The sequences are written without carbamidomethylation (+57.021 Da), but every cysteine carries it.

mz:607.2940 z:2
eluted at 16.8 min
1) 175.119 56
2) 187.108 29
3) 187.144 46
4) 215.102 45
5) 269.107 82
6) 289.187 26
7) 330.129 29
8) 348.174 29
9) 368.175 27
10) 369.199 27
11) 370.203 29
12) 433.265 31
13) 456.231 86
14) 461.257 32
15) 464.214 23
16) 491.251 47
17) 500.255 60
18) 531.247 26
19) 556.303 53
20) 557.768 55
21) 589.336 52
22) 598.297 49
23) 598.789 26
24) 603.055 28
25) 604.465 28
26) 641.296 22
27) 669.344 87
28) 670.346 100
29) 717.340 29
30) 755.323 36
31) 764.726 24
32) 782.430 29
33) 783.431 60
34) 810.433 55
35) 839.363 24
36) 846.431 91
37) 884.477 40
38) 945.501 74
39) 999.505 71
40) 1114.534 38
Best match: unidentified
Measured neutral mass: 1212.573 Da

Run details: The sample analysed here came from Toxoplasma gondii ME49. Proximity-labelling proteomics in Toxoplasma gondii to map protein neighbourhoods of the inner conoid. CF5-TurboID samples were compared with cytosolic TurboID controls, and N- and C-terminal ICAT TurboID fusions were compared with matching controls, with two to three biological replicates each. Conditions of this sample: extract: streptavidin enrichment of biotinylated proteins, in-gel tryptic digest. Digestion was done with trypsin.